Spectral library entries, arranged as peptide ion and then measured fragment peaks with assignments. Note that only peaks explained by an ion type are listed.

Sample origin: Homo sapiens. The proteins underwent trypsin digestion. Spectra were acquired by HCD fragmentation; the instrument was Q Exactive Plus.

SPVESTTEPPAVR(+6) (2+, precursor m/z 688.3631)
157.097 [39] a2
169.134 [14] int. PV-28
181.139 [9] y1
185.092 [47] b2
197.129 [12] int. PV
201.123 [6] int. VE-28
217.081 [2] int. ES
229.117 [4] int. VE
256.163 [2] a3
266.150 [16] b3-18
280.204 [1] y2
284.161 [33] b3
298.140 [2] int. VES-18
308.159 [1] int. PVE-18
316.148 [4] int. VES
326.171 [15] int. PVE
365.219 [3] int. PPAV
385.211 [5] a4
395.191 [4] b4-18
413.204 [29] b4
431.276 [2] y4-17
448.294 [5] y4
472.240 [1] a5
482.220 [5] b5-18
500.233 [6] b5
528.325 [10] y5-17
545.350 [100] y5
583.269 [4] b6-18
635.834 [2] y12-18^2
644.841 [4] y12^2
674.393 [17] y6
679.843 [2] parent-17^2
684.315 [2] b7-18
757.423 [1] y7-18
775.441 [33] y7
813.363 [2] b8-18
876.489 [34] y8
963.521 [69] y9
1074.548 [10] y10-18
1092.565 [76] y10
1191.631 [27] y11
P(correct): 0.99

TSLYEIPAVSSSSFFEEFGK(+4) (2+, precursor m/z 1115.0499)
169.097 [9] int. PA
171.077 [3] b2-18
189.087 [4] b2
201.123 [4] int. SL
208.160 [4] y2
249.159 [6] int. LY-28
265.121 [2] int. YE-28
268.167 [6] int. PAV
277.155 [8] int. LY
284.161 [29] b3-18
293.114 [25] int. YE
302.172 [11] b3
346.178 [4] int. SLY-18
355.233 [5] y3
364.188 [3] int. SLY
406.200 [18] int. LYE
437.241 [7] a4
447.224 [3] b4-18
463.183 [4] int. EEFG
465.238 [10] b4
484.267 [5] y4
493.231 [7] int. SLYE
566.282 [8] a5
576.267 [19] b5-18
594.276 [19] b5
613.316 [5] y5
679.367 [4] a6
689.354 [7] b6-18
707.362 [5] b6
760.382 [9] y6
761.871 [4] y14^2
762.377 [5] y14^2 M+1
907.452 [5] y7
976.482 [2] y8-18
994.485 [6] y8
1081.524 [6] y9
1150.526 [2] y10-18
1168.534 [14] y10
1255.574 [19] y11
1354.649 [7] y12
1355.663 [8] y12 M+1
1425.689 [4] y13
1504.745 [7] y14-18
1505.737 [7] y14-17
1522.738 [100] y14
1635.839 [8] y15
1764.863 [3] y16
1765.854 [4] y16 M+1
P(correct): 0.99

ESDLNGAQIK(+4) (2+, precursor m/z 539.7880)
133.127 [13] y1-18
134.112 [19] y1-17
151.138 [48] y1
189.087 [35] a2
199.071 [35] b2-18
217.082 [19] b2
243.109 [15] int. NGA
257.125 [28] int. GAQ
264.221 [26] y2
314.098 [32] b3-18
332.109 [23] b3
371.166 [18] int. NGAQ
374.273 [9] y3-18
375.253 [13] y3-17
392.281 [13] y3
463.320 [10] y4
520.340 [73] y5
598.246 [10] b6-18
617.357 [38] y6-17
634.384 [100] y6
730.445 [7] y7-17
747.461 [24] y7
845.465 [6] y8-17
862.488 [27] y8
949.523 [9] y9
P(correct): 0.99

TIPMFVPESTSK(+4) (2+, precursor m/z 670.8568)
151.138 [5] y1
187.144 [67] a2
197.128 [3] b2-18
215.139 [14] b2
238.169 [4] y2
314.136 [3] int. PES
339.216 [3] y3
376.170 [35] int. PMF
475.236 [10] int. PMFV
502.215 [4] int. PESTS
563.793 [18] y10^2
634.337 [6] y6-18
652.347 [100] y6
751.413 [23] y7
898.483 [50] y8
1029.529 [24] y9
1126.579 [22] y10
P(correct): 0.99

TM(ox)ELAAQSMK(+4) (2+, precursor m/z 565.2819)
133.128 [28] y1-18
134.112 [12] y1-17
151.138 [39] y1
185.092 [42] b2-64
231.079 [8] b2-18
249.090 [52] b2
271.138 [7] int. AAQ
282.180 [13] y2
314.137 [16] b3-64
369.209 [26] y3
378.134 [31] b3
390.170 [12] int. M(ox)EL
480.247 [10] y4-17
497.264 [18] y4
568.305 [29] y5
639.344 [74] y6
752.428 [51] y7
863.465 [19] y8-18
881.469 [100] y8
P(correct): 0.99